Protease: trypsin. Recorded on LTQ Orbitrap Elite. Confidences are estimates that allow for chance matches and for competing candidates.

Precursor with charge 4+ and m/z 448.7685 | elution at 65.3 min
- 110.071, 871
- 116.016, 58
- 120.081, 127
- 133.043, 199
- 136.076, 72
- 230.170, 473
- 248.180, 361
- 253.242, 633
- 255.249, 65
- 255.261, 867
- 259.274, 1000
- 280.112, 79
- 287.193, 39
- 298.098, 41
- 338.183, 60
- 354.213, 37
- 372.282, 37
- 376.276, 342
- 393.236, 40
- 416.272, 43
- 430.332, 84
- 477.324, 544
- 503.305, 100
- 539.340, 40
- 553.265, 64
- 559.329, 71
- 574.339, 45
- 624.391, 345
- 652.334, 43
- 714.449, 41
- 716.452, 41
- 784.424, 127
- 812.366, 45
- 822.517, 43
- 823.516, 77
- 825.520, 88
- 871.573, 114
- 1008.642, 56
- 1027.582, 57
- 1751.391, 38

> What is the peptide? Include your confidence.
(tmt)-GLGK(tmt)GHC(cam)FTK(tmt)
Match confidence: 0.99

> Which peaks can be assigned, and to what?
{"110.071": "imm(H)", "477.324": "y2", "230.170": "tag ion", "624.391": "y3", "376.276": "y1", "133.043": "imm(C(cam))", "784.424": "y4", "120.081": "imm(F)", "871.573": "b5", "1008.642": "b6", "287.193": "b1", "372.282": "a2"}

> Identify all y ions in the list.
y1, y2, y3 and y4.